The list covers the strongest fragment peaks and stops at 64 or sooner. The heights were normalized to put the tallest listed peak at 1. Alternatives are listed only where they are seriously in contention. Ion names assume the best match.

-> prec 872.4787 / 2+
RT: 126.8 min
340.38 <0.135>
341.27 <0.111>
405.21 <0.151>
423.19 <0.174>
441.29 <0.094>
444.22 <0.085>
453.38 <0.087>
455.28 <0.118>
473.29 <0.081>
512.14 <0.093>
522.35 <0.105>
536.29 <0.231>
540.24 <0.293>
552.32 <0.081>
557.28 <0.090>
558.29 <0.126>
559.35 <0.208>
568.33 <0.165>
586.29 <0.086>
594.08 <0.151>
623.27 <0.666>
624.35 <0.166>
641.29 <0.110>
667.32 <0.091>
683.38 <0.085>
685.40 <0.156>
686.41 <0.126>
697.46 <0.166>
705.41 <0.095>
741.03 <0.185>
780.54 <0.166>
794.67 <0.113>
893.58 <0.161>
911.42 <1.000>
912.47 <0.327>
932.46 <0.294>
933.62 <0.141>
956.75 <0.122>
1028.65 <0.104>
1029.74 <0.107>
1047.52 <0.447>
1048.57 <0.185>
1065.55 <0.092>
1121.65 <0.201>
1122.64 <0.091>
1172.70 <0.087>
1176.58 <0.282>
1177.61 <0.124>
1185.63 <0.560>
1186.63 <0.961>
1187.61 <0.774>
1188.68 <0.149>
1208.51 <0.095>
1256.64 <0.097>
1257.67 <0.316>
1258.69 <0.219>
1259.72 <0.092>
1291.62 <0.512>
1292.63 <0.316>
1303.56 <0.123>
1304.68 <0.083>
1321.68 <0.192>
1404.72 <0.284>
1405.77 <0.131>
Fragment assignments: [(340.38, "b3"), (405.21, "y3-H2O"), (423.19, "y3"), (453.38, "b4"), (536.29, "y4"), (568.33, "b5"), (623.27, "y5"), (624.35, "y5 M+1"), (697.46, "b6"), (893.58, "b8-H2O"), (911.42, "b8"), (912.47, "b8 M+1"), (932.46, "y8"), (933.62, "y8 M+1"), (1047.52, "y9"), (1048.57, "y9 M+1"), (1121.65, "b10"), (1122.64, "b10 M+1"), (1176.58, "y10"), (1177.61, "y10 M+1"), (1291.62, "y11"), (1292.63, "y11 M+1"), (1321.68, "b12"), (1404.72, "y12"), (1405.77, "y12 M+1")]
Candidates:
* ILLLDEDVPLSIEM[+15.9949]K, probability 0.99
Modifications: oxidation on M14
Theoretical neutral mass: 1742.9376 Da
Precursor error: +3.0 ppm
Matched intensity: 49%
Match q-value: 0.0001
Protein: Uncharacterized protein (Bd2223, Q6ML03)
Position in protein: 279-293
Measured neutral mass: 1742.943 Da

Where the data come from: Conditions of this sample: organism: Bdellovibrio bacteriovorus; material: cells; extract: sucrose gradient top fraction (soluble cytosolic proteins); method: LTQ Orbitrap Velos, CID, 120 min stepped gradient. The proteins were cleaved with trypsin. Ion dissociation was performed by CID. Fragments were measured at unit resolution, so match them within 0.5 m/z.